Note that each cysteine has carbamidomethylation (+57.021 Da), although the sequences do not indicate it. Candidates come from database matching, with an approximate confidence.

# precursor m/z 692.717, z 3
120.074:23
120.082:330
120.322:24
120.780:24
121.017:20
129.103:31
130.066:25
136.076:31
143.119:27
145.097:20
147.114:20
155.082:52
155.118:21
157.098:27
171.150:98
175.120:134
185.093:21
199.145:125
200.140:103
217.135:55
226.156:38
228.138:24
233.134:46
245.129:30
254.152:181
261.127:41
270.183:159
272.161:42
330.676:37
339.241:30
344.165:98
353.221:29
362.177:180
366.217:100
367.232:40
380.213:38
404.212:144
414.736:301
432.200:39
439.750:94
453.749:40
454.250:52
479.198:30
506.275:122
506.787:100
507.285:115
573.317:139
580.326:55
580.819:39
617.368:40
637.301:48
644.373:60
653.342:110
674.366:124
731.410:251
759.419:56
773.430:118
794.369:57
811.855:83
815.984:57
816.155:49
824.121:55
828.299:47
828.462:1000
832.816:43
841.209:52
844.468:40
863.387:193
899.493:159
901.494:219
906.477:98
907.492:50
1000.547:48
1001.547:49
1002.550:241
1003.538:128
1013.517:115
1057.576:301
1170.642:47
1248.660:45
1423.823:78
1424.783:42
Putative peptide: FPGLTHPGVIGTAPSNELLR
Match confidence: very strong
Could also be: none in contention
Molecular formula: C94H150N26O27 | Matched intensity: 52% | Cleavages seen: 11 of 19 | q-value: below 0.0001
Fragment annotation:
- Imm-F, 120.082
- int GV-CO, 129.103
- int PG, 155.082
- int GV, 157.098
- y1, 175.120
- int PS, 185.093
- a2, 217.135
- b2, 245.129
- int PGV, 254.152
- int GVI, 270.183
- int GLT, 272.161
- int PGVI, 367.232
- b8++, 404.212
- y7++, 414.736
- b9++, 453.749
- int PGLTH, 506.275
- b12-H2O++, 580.326
- y5, 644.373
- b6, 653.342
- y6, 731.410
- y7, 828.462
- y8, 899.493
- b9, 906.477
- y18-H2O++, 907.492
- y9, 1000.547
- b10-H2O, 1001.547
- y10, 1057.576
- y11, 1170.642
- b13, 1248.660

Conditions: In terms of species, the sample is from Arabidopsis thaliana. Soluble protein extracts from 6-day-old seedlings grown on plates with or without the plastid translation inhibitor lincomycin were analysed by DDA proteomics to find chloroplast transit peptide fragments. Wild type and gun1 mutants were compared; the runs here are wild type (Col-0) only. Experimental condition: strain: Col-0; genotype: wild type; material: seedlings (cotyledons); treatment: lincomycin; time: 6 days after sowing; extract: soluble protein fraction. Protease used: trypsin. The instrument was Q Exactive.